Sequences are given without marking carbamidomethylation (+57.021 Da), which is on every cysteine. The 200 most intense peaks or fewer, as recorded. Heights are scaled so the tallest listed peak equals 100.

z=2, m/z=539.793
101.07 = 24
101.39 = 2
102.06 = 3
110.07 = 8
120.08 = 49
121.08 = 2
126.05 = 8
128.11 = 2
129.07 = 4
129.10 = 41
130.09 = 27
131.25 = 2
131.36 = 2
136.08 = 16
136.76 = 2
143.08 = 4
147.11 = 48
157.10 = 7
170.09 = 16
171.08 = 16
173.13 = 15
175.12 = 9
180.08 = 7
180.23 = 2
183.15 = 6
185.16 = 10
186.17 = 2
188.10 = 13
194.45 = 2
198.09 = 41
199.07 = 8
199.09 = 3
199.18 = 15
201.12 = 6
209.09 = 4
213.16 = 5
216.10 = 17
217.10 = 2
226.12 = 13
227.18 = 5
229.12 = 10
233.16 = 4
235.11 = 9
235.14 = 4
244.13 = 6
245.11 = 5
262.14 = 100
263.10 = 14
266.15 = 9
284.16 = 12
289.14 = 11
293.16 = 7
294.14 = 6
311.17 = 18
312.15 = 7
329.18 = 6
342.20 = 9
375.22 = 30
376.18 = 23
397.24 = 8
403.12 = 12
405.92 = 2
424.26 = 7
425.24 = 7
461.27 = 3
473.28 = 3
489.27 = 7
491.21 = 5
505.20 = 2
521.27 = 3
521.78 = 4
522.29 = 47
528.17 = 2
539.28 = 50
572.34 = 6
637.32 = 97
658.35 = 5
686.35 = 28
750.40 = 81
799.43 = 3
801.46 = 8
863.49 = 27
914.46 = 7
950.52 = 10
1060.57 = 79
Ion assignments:
y1+ +K	147.11
y2+ +D	262.14
y3+ +I	375.22
y4+ +F	522.29
y5+ +D	637.32
y6+ +I	750.40
y7+ +I	863.49
y8+ +S	950.52
b2+ +QS	216.10
b3+ +I	329.18
y1-H2O+	129.10
y1-NH3+	130.09
y2-H2O+	244.13
y2-NH3+	245.11
b2-H2O+	198.09
b2-NH3+	199.07
b3-H2O+	311.17
b3-NH3+	312.15
b4-H2O+	424.26
b4-NH3+	425.24
b6-H2O+	686.35
b7-H2O+	799.43
b8-H2O+	914.46
a1+	101.07
a2+	188.10
int(SI-CO)	173.13
int(II-CO)	199.18
int(SI)	201.12
int(II)	227.18
int(ID)	229.12
int(DF-CO)	235.11
int(DF)	263.10
int(IID)	342.20
int(IDF)	376.18
int(IIDF)	489.27
int(DFID)	491.21
immonium F	120.08
immonium F iso1	121.08
b2-H2O+ iso1	199.09
b2+ iso1	217.10
Potential peptides:
1) QSIIDFIDK: almost certain, 99%
Modifications: none
Chemical formula: C49H79N11O16
Bonds covered: 8 of 8
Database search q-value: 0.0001
Protein's organism: Danio rerio
Observed mass: 1077.571 Da

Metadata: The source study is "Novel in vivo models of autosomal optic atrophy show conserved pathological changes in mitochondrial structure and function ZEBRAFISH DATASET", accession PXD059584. Origin (species): Danio rerio. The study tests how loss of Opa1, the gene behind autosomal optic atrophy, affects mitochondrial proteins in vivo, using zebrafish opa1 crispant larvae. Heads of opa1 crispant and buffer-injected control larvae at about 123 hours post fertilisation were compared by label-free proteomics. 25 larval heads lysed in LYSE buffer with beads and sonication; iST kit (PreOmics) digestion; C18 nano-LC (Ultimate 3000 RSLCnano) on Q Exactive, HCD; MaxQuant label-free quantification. Sample details: material: larval heads. The peptides result from digestion with trypsin. MS instrument: Q Exactive. Where isotope peaks gave a fragment's charge, it was converted to its singly charged m/z.